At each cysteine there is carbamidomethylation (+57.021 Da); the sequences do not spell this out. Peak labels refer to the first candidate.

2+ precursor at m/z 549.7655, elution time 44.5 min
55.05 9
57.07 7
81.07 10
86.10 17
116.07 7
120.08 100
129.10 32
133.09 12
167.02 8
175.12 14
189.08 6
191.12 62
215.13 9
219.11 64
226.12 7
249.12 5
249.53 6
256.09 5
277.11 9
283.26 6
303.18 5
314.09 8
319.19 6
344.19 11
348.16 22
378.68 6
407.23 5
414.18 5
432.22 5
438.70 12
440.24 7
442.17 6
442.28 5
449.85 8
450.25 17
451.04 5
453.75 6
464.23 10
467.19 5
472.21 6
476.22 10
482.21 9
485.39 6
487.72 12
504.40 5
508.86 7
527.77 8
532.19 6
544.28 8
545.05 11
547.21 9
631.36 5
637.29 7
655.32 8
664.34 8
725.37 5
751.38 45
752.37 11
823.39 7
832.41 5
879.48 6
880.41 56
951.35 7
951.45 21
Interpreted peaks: y1 +R (175.12), y2 +Q (303.18), y3 +F (450.25), y5 +DV (664.34), y6 +S (751.38), y7 +E (880.41), y8 +A (951.45), y8 2+ (476.22), b2 +FA (219.11), b3 +E (348.16), b5-H2O (532.19), a2 (191.12), F immonium (120.08)
First choice: FAESDVFQR
Confidence in the match: 0.99
PTMs: none
Chemical formula: C49H71N13O16
Calculated mass: 1097.5142 Da
Error: +2.1 ppm
Explained intensity: 51%
Backbone bonds with an ion: 7 of 8
Protein match: Peptidase M20 dimerisation domain-containing protein (L484_002939, W9R3V0)
Precursor neutral mass: 1097.516 Da
Order not fixed by the main ion series: D5-V6

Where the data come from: The analysed material came from Morus alba. Sample details: material: suspension culture cells; extract: total protein, phenol extraction, tryptic digest. enzyme=trypsin. Acquisition details: instrument 6550 iFunnel Q-TOF LC/MS, fragmentation CID.